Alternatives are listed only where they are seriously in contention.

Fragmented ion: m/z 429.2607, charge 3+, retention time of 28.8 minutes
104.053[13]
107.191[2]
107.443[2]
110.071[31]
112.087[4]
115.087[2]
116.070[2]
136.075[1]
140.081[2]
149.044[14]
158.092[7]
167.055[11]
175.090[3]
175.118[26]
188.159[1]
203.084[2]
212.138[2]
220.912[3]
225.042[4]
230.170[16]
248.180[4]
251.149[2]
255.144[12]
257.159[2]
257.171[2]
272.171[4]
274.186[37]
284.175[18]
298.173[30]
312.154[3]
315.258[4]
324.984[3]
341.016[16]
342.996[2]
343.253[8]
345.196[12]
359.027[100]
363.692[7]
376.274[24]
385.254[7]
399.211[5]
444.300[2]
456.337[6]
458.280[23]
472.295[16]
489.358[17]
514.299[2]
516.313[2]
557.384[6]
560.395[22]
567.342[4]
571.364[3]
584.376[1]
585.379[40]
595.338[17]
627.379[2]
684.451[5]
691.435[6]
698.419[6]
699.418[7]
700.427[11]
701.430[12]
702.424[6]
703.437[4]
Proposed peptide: [TMT6plex]-DLHMAIK[TMT6plex]
Probability: 99%
Modified residues: a TMT 6/10/11-plex tag on the N-terminus and a TMT 6/10/11-plex tag on K7
Formula: C52[13C]8H102N12[15N]2O14S
Theoretical neutral mass: 1284.7630 Da
Intensity explained: 34%
Observed mass: 1284.760 Da
What each peak is: {"104.053": "imm M", "110.071": "imm H", "230.170": "whole tag", "298.173": "b3++", "345.196": "b1", "363.692": "b4++", "376.274": "y1", "399.211": "b5++", "458.280": "b2", "489.358": "y2", "560.395": "y3", "567.342": "a3", "595.338": "b3", "691.435": "y4"}

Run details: In terms of species, the sample is from Oceanidesulfovibrio marinus. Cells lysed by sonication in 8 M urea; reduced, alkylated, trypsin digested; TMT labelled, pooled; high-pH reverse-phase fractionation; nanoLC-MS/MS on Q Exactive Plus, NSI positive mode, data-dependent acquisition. Conditions of this sample: run type: fraction series; strain: CS1; material: cells. Protease used: trypsin. Data were collected with HCD fragmentation on Q Exactive Plus.